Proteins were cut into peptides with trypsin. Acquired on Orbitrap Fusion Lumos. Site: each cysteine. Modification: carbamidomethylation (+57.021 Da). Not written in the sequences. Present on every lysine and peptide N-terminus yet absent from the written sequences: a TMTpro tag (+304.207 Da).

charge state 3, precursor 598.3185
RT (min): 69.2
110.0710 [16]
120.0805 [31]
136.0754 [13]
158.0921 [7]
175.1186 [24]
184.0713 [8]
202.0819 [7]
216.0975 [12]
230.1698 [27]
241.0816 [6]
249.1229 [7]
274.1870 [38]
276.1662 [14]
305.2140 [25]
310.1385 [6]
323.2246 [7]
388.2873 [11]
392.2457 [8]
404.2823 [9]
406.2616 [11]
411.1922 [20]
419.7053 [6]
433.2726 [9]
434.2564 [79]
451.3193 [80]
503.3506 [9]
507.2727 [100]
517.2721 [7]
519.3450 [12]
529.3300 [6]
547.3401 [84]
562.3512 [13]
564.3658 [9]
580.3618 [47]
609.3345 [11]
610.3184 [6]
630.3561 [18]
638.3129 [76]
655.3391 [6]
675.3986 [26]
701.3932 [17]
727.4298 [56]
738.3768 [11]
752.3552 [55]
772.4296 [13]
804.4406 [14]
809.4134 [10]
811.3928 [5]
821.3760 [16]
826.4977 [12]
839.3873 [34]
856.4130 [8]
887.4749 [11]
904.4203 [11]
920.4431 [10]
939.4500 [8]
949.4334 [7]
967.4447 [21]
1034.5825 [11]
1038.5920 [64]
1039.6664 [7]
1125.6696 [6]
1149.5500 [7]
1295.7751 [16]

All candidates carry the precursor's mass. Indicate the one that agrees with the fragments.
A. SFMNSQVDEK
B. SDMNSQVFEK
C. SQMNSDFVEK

Choice B, SDMNSQVFEK.

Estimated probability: 99%
Marked peaks: 120.0805 [Imm-F], 184.0713 [NS-H2O internal], 202.0819 [NS internal], 216.0975 [SQ internal], 305.2140 [cleaved tag], 392.2457 [b1], 451.3193 [y1], 507.2727 [b2], 562.3512 [y2-H2O], 580.3618 [y2], 610.3184 [a3], 638.3129 [b3], 727.4298 [y3], 752.3552 [b4], 811.3928 [a5], 821.3760 [b5-H2O], 826.4977 [y4], 839.3873 [b5], 939.4500 [a6], 949.4334 [b6-H2O], 967.4447 [b6]